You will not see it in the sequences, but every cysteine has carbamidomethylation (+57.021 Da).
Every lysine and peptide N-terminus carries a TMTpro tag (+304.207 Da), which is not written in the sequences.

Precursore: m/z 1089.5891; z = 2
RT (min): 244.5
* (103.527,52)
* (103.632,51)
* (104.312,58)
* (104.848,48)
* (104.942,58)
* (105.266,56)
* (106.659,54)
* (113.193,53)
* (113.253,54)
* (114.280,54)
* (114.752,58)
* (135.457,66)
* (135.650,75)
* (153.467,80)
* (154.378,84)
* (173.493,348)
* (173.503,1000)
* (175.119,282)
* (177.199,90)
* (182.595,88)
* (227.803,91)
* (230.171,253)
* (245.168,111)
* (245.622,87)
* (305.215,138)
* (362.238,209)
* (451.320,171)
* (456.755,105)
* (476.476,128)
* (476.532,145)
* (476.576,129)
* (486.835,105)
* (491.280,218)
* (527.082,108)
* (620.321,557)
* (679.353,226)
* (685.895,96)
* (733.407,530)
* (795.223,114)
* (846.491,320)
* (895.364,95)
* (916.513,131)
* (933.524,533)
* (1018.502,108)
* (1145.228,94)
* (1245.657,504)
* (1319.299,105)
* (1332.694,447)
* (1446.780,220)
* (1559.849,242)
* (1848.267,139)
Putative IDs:
#1 GEELLSPLNLEQAAYAR 0.99
PTMs: only the fixed ones | Chemical formula: C90[13C]7H157N23[15N]2O31 | Matched intensity: 44% | Bonds covered: 8 of 16 | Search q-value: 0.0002 | From protein: Unconventional myosin-Ic (Myo1c, Q9WTI7) | Residues: 362-378 | Neutral mass: 2177.164 Da | Order not fixed by the main ion series: P7-E11, Q12-A16
Peak identities: 175.119 y1 +R, 679.353 y6, 1245.657 y11, 1332.694 y12 +S, 362.238 b1 +G, 491.280 b2 +E, 620.321 b3 +E, 733.407 b4 +L, 846.491 b5 +L, 933.524 b6 +S, 1018.502 y9-NH3, 305.215 tag ion

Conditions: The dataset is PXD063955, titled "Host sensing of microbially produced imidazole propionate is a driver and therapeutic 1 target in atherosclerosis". Species: Mus musculus. The peptides come from proteins digested with trypsin. Acquisition: HCD on Orbitrap Fusion.